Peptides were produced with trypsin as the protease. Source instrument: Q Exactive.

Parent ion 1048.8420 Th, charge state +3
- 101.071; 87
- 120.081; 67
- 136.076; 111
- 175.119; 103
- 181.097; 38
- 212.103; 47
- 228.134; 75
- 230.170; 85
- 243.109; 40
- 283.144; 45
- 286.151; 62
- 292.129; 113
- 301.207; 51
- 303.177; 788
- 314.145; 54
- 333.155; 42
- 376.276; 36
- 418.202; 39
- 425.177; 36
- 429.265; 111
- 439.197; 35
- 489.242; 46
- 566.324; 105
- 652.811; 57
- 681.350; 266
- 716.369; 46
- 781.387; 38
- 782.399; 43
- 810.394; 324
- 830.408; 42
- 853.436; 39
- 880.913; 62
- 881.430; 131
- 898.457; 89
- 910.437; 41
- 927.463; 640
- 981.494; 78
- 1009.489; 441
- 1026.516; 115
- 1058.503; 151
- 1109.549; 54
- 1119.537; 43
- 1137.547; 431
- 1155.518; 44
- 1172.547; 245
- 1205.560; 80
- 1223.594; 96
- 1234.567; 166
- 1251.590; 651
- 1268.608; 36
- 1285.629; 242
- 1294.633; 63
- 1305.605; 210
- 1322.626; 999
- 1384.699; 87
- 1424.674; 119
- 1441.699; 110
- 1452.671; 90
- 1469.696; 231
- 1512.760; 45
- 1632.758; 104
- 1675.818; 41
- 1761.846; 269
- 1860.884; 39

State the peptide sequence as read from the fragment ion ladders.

The precursor, m/z 1048.8420 with charge state 3+, has neutral mass 3143.504 Da.

The y ladder begins at 19.018 (water plus a proton) and is read from the C-terminus:
y1 175.119: +156.101 = R
y2 303.177: +128.058 = Q
y3 418.202: +115.025 = D
y4 489.242: +71.040 = A
y6 716.369: +227.127 = possibly A + R, or L/I + N, or Q + V (order not shown)
y7 830.408: +114.039 = N
y8 927.463: +97.055 = P
y9 1058.503: +131.040 = M
y10 1172.547: +114.044 = N
y11 1285.629: +113.082 = L/I
y12 1384.699: +99.070 = V
y13 1512.760: +128.061 = Q
y14 1675.818: +163.058 = Y
The gap from the last y ion to the whole peptide (MH+) is 1468.69, which corresponds to an open gap

The b series is read from the N-terminus and starts from a proton (1.007):
b1 301.207: +300.200 = A with the terminal +229.16
b2 429.265: +128.058 = Q
b3 566.324: +137.059 = H
b4 681.350: +115.026 = D
b5 810.394: +129.044 = E
b6 881.430: +71.036 = A
b7 1009.489: +128.059 = Q
b8 1137.547: +128.058 = Q
b9 1251.590: +114.043 = N
b10 1322.626: +71.036 = A
b11 1469.696: +147.070 = F
b12 1632.758: +163.062 = Y

So far the sequence reads [+229.1629]-AQHDEAQQNAFYQVLNMPN<gap 227.127>ADQR, with masses in place of the unread parts. Leu and Ile weigh the same, so both are written L.

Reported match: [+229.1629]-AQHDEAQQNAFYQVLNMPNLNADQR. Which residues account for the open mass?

LN accounts for the 227.127 gap (calc. 227.127).
Whole peptide: calculated 3143.505 Da, measured 3143.504.

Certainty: high
Fragment annotation:
101.07	immonium Q
120.08	immonium F
136.08	immonium Y
175.12	y1
212.10	int. PN
228.13	int. QV
230.17	whole tag
243.11	int. QN
286.15	y2-17
292.13	int. YQ
301.21	b1
303.18	y2
314.15	int. QNA
333.16	int. NAF
418.20	y3
429.27	b2
439.20	int. FYQ
489.24	y4
566.32	b3
652.81	b10-18^2
681.35	b4
716.37	y6
782.40	a5
810.39	b5
830.41	y7
853.44	a6
880.91	b13^2
881.43	b6
910.44	y8-17
927.46	y8
981.49	a7
1009.49	b7
1058.50	y9
1109.55	a8
1119.54	b8-18
1137.55	b8
1155.52	y10-17
1172.55	y10
1223.59	a9
1234.57	b9-17
1251.59	b9
1268.61	y11-17
1285.63	y11
1294.63	a10
1305.61	b10-17
1322.63	b10
1384.70	y12
1441.70	a11
1452.67	b11-17
1469.70	b11
1512.76	y13
1632.76	b12
1675.82	y14